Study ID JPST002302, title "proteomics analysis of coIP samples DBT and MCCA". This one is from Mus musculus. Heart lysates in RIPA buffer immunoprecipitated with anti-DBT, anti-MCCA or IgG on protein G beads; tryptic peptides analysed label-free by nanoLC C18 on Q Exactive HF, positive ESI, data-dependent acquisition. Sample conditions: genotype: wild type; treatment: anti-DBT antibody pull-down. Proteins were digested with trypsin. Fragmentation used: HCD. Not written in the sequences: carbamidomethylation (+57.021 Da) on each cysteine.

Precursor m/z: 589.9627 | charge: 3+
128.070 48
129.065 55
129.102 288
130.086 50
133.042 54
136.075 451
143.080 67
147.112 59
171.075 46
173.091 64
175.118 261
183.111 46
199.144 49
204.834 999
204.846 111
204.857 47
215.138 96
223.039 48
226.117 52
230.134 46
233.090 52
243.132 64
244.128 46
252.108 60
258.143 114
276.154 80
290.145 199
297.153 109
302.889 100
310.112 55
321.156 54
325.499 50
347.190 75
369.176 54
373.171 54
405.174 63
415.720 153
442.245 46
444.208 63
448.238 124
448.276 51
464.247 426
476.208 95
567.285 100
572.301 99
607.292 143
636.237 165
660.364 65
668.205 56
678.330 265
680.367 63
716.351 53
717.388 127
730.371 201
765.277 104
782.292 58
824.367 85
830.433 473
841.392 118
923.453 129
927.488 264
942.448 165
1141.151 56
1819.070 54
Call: NHGANLAYPP(+15.99)GSTSPIR (good)
Calculated mass: 1766.8700 Da; Precursor mass error: -2.1 ppm; Explained intensity: 42%; Backbone bonds with an ion: 9 of 16; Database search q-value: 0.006; Protein's organism: Mus musculus; Neutral mass: 1766.866 Da
What each peak is: 830.433 = y8, 136.075 = imm. Y, 464.247 = y9++, 678.330 = b7, 927.488 = y9, 175.118 = y1, 730.371 = y14++, 415.720 = y8++, 607.292 = b6, 717.388 = y7, 841.392 = b8, 824.367 = b8-NH3, 143.080 = internal-P(+15.99)G-CO, 660.364 = y6, 252.108 = b2, 129.065 = internal-GA, 373.171 = internal-STSP, 171.075 = internal-P(+15.99)G